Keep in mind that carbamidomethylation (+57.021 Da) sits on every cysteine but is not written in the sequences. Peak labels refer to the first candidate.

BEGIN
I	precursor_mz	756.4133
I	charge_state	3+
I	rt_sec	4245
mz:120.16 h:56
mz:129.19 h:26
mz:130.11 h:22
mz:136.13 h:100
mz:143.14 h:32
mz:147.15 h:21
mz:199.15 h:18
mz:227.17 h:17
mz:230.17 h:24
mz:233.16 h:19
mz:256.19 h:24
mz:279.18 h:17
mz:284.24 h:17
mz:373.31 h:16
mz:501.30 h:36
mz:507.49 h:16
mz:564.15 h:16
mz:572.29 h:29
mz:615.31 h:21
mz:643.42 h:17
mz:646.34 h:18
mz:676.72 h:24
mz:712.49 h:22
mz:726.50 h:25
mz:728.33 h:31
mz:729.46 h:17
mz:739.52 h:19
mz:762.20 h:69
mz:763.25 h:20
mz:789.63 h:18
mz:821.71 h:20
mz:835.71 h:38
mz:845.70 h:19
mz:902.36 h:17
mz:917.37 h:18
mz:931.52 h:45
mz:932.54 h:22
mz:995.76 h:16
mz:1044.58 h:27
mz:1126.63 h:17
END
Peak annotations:
| m/z | ion |
|---|---|
| 147.15 | y1 |
| 373.31 | y3 |
| 845.70 | y15^2+ |
| 564.15 | y15^3+ |
| 902.36 | y16^2+ |
| 279.18 | b2 |
| 728.33 | b13^2+ |
| 129.19 | y1-18 |
| 136.13 | imm. Y |
Interpretation: YDGELLLQGVHDNVDIILLK
Confidence: very likely, 90%
Other contenders: none in contention
Elemental formula: C103H167N25O32; Monoisotopic mass: 2266.2209 Da; Mass error: -1.2 ppm; Matched intensity: 25%; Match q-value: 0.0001; Organism: Exaiptasia diaphana; Measured neutral mass: 2266.218 Da; Stretches of unproven order: Y1-D2, G3-E4, L6-N13, V14-I17

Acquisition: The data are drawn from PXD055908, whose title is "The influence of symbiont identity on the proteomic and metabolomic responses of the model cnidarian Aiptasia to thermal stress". The sample was sourced from Exaiptasia diaphana. Sample details: material: host tissue fraction (symbionts removed). Protease: trypsin. Acquired on Orbitrap Fusion Lumos with HCD. Fragment m/z values are accurate only to about 0.5.